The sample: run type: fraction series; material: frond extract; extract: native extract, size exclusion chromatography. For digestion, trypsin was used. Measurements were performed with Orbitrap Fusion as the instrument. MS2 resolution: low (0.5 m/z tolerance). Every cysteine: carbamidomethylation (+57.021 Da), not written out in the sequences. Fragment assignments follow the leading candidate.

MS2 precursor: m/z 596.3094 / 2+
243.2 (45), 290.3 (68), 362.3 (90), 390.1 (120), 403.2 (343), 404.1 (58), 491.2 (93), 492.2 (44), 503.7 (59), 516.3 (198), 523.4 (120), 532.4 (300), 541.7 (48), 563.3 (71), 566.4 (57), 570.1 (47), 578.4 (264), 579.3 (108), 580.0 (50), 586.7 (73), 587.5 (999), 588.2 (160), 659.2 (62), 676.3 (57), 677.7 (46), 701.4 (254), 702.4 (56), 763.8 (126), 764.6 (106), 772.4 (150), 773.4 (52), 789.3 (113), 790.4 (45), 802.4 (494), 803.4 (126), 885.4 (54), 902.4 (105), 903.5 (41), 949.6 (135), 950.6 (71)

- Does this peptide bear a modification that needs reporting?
  Modifications to report: none.

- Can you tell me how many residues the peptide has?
  A total of 11 residues.

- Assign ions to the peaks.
  243.2: b_3, 290.3: y_2, 362.3: a_4, 390.1: b_4, 403.2: y_3, 404.1: y_3 isotope, 491.2: b_5, 516.3: y_4, 523.4: y_9-H2O^2+, 532.4: y_9^2+, 588.2: b_6-NH3, 659.2: b_7-NH3, 676.3: b_7, 701.4: y_6, 702.4: y_6 isotope, 772.4: b_8-NH3, 773.4: b_8-NH3 isotope, 789.3: b_8, 790.4: b_8 isotope, 802.4: y_7, 803.4: y_7 isotope, 885.4: b_9-NH3, 902.4: b_9, 903.5: b_9 isotope, 949.6: y_8, 950.6: y_8 isotope

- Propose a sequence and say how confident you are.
  GANFTNAILDR, 0.99

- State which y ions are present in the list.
  y2, y3, y4, y6, y7, y8 and y9.